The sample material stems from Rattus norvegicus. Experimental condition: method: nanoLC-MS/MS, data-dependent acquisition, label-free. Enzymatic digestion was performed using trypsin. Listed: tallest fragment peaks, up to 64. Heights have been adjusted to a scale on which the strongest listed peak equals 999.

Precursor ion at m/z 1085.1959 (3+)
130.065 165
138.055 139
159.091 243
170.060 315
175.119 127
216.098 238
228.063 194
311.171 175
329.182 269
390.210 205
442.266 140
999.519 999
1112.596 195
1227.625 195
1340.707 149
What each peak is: {"999.52": "y(10)", "329.18": "b(3)", "159.09": "immonium W", "216.10": "b(2)", "390.21": "y(4)", "1112.60": "y(11)", "1227.63": "y(12)", "311.17": "b(3)-H2O", "1340.71": "y(13)", "442.27": "b(4)", "175.12": "y(1)"}
Possible identities:
* NTLLC[Carbamidomethyl]PQDAELQENWTLDLPANVVEGSAR	probable
Modified residues: carbamidomethylation on C5
Precursor mass error: -1.9 ppm
Explained intensity: 78%
Cleavages seen: 9 of 28
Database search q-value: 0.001
Neutral mass: 3252.566 Da
Cleavage: one end was not made by the enzyme